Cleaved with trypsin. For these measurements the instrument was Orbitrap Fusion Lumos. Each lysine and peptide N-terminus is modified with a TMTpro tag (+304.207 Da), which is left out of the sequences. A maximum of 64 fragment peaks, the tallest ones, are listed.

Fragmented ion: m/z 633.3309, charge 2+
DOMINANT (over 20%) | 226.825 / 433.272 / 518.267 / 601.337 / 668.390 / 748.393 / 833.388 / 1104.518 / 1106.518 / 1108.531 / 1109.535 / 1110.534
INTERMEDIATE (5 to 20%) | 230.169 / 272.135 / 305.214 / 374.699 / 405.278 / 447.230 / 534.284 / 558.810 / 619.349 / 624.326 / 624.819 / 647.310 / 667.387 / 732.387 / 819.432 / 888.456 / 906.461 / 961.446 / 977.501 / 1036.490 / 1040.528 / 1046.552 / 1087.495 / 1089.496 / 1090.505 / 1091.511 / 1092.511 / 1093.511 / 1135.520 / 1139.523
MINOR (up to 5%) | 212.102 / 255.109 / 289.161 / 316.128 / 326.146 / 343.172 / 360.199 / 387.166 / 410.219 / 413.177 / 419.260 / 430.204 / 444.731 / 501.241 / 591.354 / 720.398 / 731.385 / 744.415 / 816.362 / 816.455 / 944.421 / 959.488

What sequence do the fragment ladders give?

The neutral mass is 1264.647 Da for the 2+ precursor at m/z 633.3309.

y series, read from the C-terminus, beginning at water plus a proton (19.018):
y2 289.161: +270.143 = tentatively N + R, order unknown
y3 360.199: +71.038 = A
y4 447.230: +87.031 = S
y5 518.267: +71.037 = A
y6 647.310: +129.043 = E
y7 833.388: +186.078 = W
Delta mass, final y ion to intact peptide (MH+): 432.27 = Q with the terminal +304.21

b series, N-terminal residue first, counted from a proton (1.007):
b1 433.272: +432.265 = Q with the terminal +304.21
b2 619.349: +186.077 = W
b3 748.393: +129.044 = E
b4 819.432: +71.039 = A
b5 906.461: +87.029 = S
b6 977.501: +71.040 = A
Mass difference, last b ion to MH+ minus H2O: 270.14 = tentatively N + R, order unknown

Together the steps give QWEASA<270.143>, with each open stretch written as its mass.

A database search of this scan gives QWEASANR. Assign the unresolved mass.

- NR: calculated 270.144, observed 270.143
The peptide's calculated mass is 1264.648 Da.

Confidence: 0.99
What each peak is:
289.161: y2
360.199: y3
447.230: y4
518.267: y5
647.310: y6
833.388: y7
433.272: b1
619.349: b2
748.393: b3
819.432: b4
906.461: b5
977.501: b6
272.135: y2-NH3
343.172: y3-NH3
430.204: y4-NH3
501.241: y5-NH3
816.362: y7-NH3
601.337: b2-H2O
888.456: b5-H2O
959.488: b6-H2O
405.278: a1
591.354: a2
720.398: a3
624.326: p-H2O 2+
624.819: p-NH3 2+
387.166: internal WEA
305.214: intact tag